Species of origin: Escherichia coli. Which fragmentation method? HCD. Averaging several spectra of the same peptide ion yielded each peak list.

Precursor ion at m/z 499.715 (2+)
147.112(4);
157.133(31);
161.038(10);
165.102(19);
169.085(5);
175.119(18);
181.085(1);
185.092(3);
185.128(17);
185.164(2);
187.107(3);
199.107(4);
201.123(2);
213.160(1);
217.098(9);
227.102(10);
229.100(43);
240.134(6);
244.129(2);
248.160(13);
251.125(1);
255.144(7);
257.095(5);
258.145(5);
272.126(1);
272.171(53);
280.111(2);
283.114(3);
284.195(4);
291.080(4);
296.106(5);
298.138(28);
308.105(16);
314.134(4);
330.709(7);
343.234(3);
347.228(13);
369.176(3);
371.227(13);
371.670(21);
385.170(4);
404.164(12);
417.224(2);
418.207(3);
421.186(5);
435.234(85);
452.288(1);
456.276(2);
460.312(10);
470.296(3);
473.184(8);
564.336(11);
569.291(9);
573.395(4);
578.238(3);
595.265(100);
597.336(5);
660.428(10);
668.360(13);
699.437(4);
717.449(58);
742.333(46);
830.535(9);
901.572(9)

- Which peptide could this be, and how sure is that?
  1. C[Pyro-carbamidomethyl]IFC[Carbamidomethyl]YPR: confident

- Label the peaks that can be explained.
  y(1) at 175.119, y(2) at 272.171, y(3) at 435.234, y(4) at 595.265, y(4)²⁺ at 298.138, y(5) at 742.333, y(5)²⁺ at 371.670, b(2) at 257.095, b(3) at 404.164, y(2)-NH3 at 255.144, y(3)-H2O at 417.224, y(3)-NH3 at 418.207, y(4)-NH3 at 578.238, a(2) at 229.100, internal FC[Carbamidomethyl]-CO at 280.111, internal FC[Carbamidomethyl] at 308.105, internal IFC[Carbamidomethyl] at 421.186